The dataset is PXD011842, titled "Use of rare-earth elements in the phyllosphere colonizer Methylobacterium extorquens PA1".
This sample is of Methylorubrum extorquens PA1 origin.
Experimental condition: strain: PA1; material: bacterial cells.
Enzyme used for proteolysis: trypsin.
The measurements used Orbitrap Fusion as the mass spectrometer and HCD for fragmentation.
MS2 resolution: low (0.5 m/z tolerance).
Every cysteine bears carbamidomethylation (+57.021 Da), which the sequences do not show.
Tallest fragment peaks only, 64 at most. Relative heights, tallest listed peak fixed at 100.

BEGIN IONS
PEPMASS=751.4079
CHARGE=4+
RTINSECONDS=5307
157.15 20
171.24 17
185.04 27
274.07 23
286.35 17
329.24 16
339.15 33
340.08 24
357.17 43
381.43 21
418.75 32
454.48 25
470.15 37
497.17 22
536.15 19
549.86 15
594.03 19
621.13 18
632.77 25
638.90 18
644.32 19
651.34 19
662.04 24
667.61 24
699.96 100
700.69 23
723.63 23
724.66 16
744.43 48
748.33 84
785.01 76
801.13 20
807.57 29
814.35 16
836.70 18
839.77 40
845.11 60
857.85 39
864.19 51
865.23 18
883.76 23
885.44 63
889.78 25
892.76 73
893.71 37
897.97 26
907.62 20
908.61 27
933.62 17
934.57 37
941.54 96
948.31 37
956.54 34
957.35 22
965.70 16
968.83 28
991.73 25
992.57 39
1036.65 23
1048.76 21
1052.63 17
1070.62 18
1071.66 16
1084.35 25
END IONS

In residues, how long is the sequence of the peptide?
31 residues.

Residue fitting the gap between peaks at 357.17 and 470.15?
Gap of 112.98 observed, consistent with residue mass 113.08 for leucine or isoleucine (L/I).

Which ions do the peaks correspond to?
157.15 = a2 or y1-H2O, 185.04 = b2, 339.15 = b4-H2O, 357.17 = b4, 470.15 = b5, 651.34 = y5, 667.61 = b15++, 744.43 = b17-H2O++, 748.33 = y6, 785.01 = y15++, 845.11 = y26+++, 864.19 = y17++, 885.44 = y7, 892.76 = y18++, 907.62 = b10, 956.54 = y8 or y19++, 1048.76 = y21++, 1070.62 = y9, 1084.35 = y22++

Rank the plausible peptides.
- IAATLPGVLALAQGGTAVGTGLNAHPEFAER [99%]

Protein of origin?
Fumarate hydratase class II (fumC, A0AAX3W8Y6), residues 222 to 252.